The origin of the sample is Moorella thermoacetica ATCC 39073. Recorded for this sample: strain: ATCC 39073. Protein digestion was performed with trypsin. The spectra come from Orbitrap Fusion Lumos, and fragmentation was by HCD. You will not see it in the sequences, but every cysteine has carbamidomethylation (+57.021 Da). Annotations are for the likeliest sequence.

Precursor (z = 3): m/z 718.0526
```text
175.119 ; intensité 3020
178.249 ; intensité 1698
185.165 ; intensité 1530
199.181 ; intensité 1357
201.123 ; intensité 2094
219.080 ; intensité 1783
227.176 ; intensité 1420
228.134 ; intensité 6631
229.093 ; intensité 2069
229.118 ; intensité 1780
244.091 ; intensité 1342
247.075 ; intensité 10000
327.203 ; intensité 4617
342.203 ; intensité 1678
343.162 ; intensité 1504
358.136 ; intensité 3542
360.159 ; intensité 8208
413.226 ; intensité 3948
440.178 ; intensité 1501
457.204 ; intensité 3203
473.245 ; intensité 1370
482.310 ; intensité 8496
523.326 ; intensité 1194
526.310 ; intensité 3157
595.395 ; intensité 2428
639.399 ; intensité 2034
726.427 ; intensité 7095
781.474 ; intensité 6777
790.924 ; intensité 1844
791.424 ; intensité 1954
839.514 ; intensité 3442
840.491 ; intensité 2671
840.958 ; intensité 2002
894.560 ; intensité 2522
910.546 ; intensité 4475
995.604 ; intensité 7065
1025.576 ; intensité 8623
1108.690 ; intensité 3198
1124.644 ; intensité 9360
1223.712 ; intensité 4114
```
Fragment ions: [(175.119, "y1 +R"), (413.226, "y3 +TH"), (526.310, "y4 +I"), (639.399, "y5 +L"), (726.427, "y6 +S"), (839.514, "y7 +L"), (910.546, "y8 +A"), (1025.576, "y9 +D"), (1124.644, "y10 +V"), (1223.712, "y11 +V"), (790.924, "y14++ +NNE"), (247.075, "b2 +MD"), (360.159, "b3 +I"), (473.245, "b4 +L"), (219.080, "a2"), (199.181, "int. IL-CO"), (201.123, "int. LS"), (227.176, "int. IL"), (229.093, "int. NN"), (229.118, "int. DI"), (244.091, "int. NE"), (342.203, "int. DIL"), (343.162, "int. NEV"), (358.136, "int. NNE"), (457.204, "int. VNNE"), (791.424, "y14++ 13C")]
Peptide candidates:
1. MDILVNNEVVDALSLITHR: 99%
Mods: none; Error: +0.1 ppm; Share of listed intensity explained: 64%; Cleavages seen: 14 of 18; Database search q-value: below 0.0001
Probable second peptide in the scan: LNVITIWLPPLR [z=2] - b2 228.134, b3 327.203, y4 482.310, y5 595.395, y6 781.474, y7 894.560, y8 995.604, y9 1108.690